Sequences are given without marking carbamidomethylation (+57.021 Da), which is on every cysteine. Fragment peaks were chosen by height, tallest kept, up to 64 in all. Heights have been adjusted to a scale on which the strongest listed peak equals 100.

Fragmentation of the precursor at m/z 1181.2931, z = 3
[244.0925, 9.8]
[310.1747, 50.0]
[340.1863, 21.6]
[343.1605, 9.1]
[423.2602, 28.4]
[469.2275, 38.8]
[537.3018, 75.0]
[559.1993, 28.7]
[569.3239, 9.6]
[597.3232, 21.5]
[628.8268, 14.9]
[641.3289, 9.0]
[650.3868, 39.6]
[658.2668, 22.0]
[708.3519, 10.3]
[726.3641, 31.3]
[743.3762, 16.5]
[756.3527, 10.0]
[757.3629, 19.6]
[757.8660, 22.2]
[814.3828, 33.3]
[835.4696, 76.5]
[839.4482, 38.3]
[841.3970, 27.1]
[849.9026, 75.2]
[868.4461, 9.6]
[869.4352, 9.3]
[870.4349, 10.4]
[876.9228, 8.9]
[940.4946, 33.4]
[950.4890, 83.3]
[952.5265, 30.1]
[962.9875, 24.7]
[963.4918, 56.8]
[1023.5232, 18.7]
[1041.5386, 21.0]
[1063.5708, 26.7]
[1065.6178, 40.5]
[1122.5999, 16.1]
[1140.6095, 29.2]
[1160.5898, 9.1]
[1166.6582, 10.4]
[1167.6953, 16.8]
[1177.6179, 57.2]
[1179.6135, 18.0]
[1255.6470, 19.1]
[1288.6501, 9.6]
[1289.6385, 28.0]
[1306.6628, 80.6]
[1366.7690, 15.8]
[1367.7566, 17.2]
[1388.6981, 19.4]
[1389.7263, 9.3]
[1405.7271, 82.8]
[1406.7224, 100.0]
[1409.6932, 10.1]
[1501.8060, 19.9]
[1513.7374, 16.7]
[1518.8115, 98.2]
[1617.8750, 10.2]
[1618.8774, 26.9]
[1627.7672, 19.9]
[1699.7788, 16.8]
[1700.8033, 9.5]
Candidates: {"LIPEIEKELTTVDEENAVIVENLDGQINLYK": 0.99}
Chemical formula: C157H257N37O55
Theoretical neutral mass: 3540.8451 Da
Share of listed intensity explained: 62%
Backbone bonds with an ion: 17 of 30
Source protein: ATPeF0D (MEDL_6716, A0A8S3Q7P2)
Residues: 88-118
Taxon: Mytilus edulis
Observed mass: 3540.857 Da
Order not shown by the fragments: L1-E8, T11-V12, D13-E15, N16-A17, G25-Q26, Y30-K31
Identified fragments: y12+i at 1406.7224 | y13 at 1518.8115 | y8 at 950.4890 | y12 at 1405.7271 | y11 at 1306.6628 | y7 at 835.4696 | y4 at 537.3018 | y10 at 1177.6179 | y2 at 310.1747 | b9 at 1065.6178 | y5 at 650.3868 | internal-PEIE at 469.2275 | internal-PEIEKE at 726.3641 | b8 at 952.5265 | y3 at 423.2602 | y11-17 at 1289.6385 | y9 at 1063.5708 | b17^2 at 962.9875 | internal-IPE at 340.1863 | internal-PEIEK at 597.3232 | y13-17 at 1501.8060 | y12-17 at 1388.6981 | b12 at 1366.7690 | b15^2 at 870.4349 | b10 at 1166.6582 | y14 at 1617.8750 | internal-EN at 244.0925 | y11-18 at 1288.6501 | y10-17 at 1160.5898 | internal-VEN at 343.1605

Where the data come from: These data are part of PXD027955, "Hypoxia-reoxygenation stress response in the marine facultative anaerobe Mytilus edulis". Origin (species): Mytilus edulis. Experimental condition: material: digestive gland mitochondria; extract: phosphoprotein enrichment; treatment: hypoxia-reoxygenation (10 min anoxia, 15 min reoxygenation). Proteins were subjected to digestion with trypsin. The instrument in this experiment was Q Exactive.